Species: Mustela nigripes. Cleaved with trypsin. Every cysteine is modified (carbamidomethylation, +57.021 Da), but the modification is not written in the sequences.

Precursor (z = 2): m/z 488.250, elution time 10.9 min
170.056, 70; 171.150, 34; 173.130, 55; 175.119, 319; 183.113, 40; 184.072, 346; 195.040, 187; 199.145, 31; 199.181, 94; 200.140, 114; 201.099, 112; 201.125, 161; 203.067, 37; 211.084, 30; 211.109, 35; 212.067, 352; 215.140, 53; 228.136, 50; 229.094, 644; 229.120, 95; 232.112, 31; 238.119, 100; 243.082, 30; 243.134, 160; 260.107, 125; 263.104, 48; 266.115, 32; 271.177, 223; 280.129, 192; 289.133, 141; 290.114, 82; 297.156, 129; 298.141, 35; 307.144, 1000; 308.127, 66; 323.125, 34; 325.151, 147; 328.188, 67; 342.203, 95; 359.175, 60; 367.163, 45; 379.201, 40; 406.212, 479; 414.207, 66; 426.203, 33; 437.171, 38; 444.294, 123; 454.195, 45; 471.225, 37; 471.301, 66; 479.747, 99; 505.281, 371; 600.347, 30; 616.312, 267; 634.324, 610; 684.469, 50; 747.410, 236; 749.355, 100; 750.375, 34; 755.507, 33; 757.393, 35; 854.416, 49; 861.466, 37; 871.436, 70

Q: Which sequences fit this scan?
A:
- NNIEVVCK (confidence 99%)

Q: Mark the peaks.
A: y2 at 307.144 | y3 at 406.212 | y4 at 505.281 | y5 at 634.324 | y6 at 747.410 | b2 at 229.094 | b4 at 471.225 | y2-H2O at 289.133 | y2-NH3 at 290.114 | y5-H2O at 616.312 | b2-H2O at 211.084 | b2-NH3 at 212.067 | b3-NH3 at 325.151 | b4-NH3 at 454.195 | a2 at 201.099 | int(VV-CO) at 171.150 | int(VV) at 199.145 | int(NI-CO) at 200.140 | int(EV-CO) at 201.125 | int(EV-H2O) at 211.109 | int(IE-CO) at 215.140 | int(NI) at 228.136 | int(EV) at 229.120 | int(VC-CO) at 232.112 | int(IE) at 243.134 | int(VC) at 260.107 | int(EVV) at 328.188 | int(IEV) at 342.203 | int(VVC) at 359.175

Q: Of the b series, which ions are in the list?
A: b2 and b4.